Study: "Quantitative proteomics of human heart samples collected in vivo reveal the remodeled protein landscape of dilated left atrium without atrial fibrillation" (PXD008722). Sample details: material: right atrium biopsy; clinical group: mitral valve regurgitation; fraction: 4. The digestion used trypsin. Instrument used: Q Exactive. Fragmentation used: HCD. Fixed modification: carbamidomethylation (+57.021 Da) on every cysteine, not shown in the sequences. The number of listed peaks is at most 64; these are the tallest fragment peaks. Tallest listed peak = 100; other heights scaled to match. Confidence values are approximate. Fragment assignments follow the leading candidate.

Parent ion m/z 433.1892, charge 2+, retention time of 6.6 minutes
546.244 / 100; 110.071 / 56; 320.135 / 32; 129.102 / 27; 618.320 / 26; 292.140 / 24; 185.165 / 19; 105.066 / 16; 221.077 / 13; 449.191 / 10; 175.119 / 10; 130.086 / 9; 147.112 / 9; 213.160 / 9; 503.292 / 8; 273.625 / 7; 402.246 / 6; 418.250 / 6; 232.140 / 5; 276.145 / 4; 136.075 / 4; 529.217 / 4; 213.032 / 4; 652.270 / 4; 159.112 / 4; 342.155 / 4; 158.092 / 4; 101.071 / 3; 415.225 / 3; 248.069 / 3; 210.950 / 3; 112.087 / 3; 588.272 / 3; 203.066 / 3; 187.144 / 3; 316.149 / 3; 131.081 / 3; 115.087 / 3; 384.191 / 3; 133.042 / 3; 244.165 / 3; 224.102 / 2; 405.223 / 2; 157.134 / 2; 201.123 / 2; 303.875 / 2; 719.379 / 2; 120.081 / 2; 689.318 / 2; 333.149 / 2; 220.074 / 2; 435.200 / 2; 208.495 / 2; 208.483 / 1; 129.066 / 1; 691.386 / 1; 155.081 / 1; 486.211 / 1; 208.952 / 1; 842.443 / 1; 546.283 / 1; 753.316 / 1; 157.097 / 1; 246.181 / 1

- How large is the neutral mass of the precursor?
  Computed: 864.364 Da. Method: (m/z − 1.00728) × 2.

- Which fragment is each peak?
  imm(Q) 101.071 | imm(H) 110.071 | imm(R-NH3) 112.087 | imm(C(cam)) 133.042 | a2 155.081 | y1-NH3 158.092 | y1 175.119 | y2 232.140 | y5++ 273.625 | a3 292.140 | b3 320.135 | y6++ 342.155 | y4 449.191 | y5-NH3 529.217 | y5 546.244

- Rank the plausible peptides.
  {"[Gln->pyro-Glu]-QAHPGCGR": 0.95}

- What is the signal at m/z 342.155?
  The peak at m/z 342.155 is assigned to y6++, which represents the last 6 residues (HPGCGR), charge 2+.

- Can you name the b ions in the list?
  b3.

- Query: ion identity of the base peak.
  m/z 546.244 represents y5, namely the last 5 residues (PGCGR), charge 1+.